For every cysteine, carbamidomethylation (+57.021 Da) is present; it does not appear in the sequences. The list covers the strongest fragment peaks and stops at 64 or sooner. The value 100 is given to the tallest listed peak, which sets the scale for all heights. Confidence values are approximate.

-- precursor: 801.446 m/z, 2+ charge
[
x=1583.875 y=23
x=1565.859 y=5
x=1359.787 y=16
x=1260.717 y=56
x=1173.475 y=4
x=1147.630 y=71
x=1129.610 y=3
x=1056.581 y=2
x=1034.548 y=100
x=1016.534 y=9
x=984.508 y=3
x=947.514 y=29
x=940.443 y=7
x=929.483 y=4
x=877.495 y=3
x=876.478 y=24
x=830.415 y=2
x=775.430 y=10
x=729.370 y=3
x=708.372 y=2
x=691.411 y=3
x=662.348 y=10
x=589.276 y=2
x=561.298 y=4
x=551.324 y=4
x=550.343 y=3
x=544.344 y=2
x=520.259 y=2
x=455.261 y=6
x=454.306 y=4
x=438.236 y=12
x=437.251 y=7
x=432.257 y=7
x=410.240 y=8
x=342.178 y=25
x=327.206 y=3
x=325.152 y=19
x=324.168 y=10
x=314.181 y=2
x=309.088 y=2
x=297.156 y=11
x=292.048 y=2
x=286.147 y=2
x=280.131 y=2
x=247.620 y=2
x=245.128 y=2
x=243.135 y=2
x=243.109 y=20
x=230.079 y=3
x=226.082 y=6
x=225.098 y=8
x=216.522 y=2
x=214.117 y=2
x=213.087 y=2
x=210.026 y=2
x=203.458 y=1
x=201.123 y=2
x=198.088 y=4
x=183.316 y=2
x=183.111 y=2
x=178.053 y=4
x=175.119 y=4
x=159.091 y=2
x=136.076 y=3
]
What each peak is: {"y10": 1034.55, "y11": 1147.63, "y12": 1260.72, "y9": 947.51, "b3": 342.18, "y8": 876.48, "b2": 243.11, "b3-NH3": 325.15, "y13": 1359.79, "b4-NH3": 438.24, "y7": 775.43, "y6": 662.35, "b3-H2O": 324.17, "y10-H2O": 1016.53, "b2-H2O": 225.10, "y4": 432.26, "b4-H2O": 437.25, "b4": 455.26, "b2-NH3": 226.08, "b5-NH3": 551.32, "y1": 175.12, "y5": 561.30, "y11-H2O": 1129.61, "a3": 314.18, "internal NV": 214.12, "internal LS-H2O": 183.11, "internal LS": 201.12}
ID: QNVLLSATLTEGVTR
Match probability: 99%
Theoretical neutral mass: 1600.8784 Da
Share of listed intensity explained: 78%
Cleavages seen: 11 of 14
From protein: ATP-dependent DNA helicase DDX31 (Ddx31, Q6NZQ2)
Neutral mass: 1600.877 Da

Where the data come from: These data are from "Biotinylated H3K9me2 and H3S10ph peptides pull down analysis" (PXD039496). The material is from Mus musculus. Mouse spermatogonial stem cells were differentiated in vitro for 48 h by co-culture with testicular somatic cells, and lysates were used for pull-down with biotinylated histone H3 peptides. Unmodified H3, H3K9me2 and H3S10ph peptide baits (three replicates each) were compared to identify modification-specific binding proteins. Experimental condition: strain: EGFP-SSC cell line; material: spermatogonial stem cell lysate; time: 48 h differentiation co-culture; extract: biotin-streptavidin peptide pull-down, on-bead digest. Proteins were cut into peptides with trypsin. The instrument was Orbitrap Fusion Lumos. Processing: isotope clusters collapsed and converted to charge 1; other peaks left as measured.